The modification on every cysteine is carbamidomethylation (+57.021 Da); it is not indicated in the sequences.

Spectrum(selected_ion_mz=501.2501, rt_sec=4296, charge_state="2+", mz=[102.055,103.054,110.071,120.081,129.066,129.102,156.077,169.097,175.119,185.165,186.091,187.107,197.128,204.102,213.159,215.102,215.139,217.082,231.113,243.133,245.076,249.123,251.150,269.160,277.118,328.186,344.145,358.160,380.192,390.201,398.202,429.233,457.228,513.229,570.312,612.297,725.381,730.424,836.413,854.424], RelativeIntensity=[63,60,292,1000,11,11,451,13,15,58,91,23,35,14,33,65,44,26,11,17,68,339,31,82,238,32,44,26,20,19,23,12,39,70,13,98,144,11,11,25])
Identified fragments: y1 +H = 156.077, y2 +L = 269.160, y3 +E = 398.202, y4 +D = 513.229, y5 +V = 612.297, y6 +I = 725.381, y7 +E = 854.424, b2 +FE = 277.118, b3 +I = 390.201, y2-H2O = 251.150, y3-H2O = 380.192, y7-H2O = 836.413, a2 = 249.123, IV-CO internal = 185.165, VD-CO internal = 187.107, IV internal = 213.159, VD internal = 215.102, EI-CO internal = 215.139, DE-CO internal = 217.082, EI internal = 243.133, DE internal = 245.076, IVD internal = 328.186, VDE internal = 344.145, DEL internal = 358.160, EIVD internal = 457.228, imm(E) = 102.055, imm(H) = 110.071, imm(F) = 120.081
Proposed sequence: FEIVDELH
P(correct): 0.99
Calculated monoisotopic mass: 1000.4866 Da
Error: -0.9 ppm
Explained intensity: 92%
Bond coverage: 7 of 7
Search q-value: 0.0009
Precursor neutral mass: 1000.486 Da

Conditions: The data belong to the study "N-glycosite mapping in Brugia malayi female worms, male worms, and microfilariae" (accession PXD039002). Species: Brugia malayi. Sample details: material: microfilariae; time: microfilariae; treatment: PNGase F deglycosylation in 18O water; extract: total tryptic peptides (no enrichment). Proteolytic enzyme: trypsin. Mass spectrometer: Q Exactive. Fragmentation method: HCD.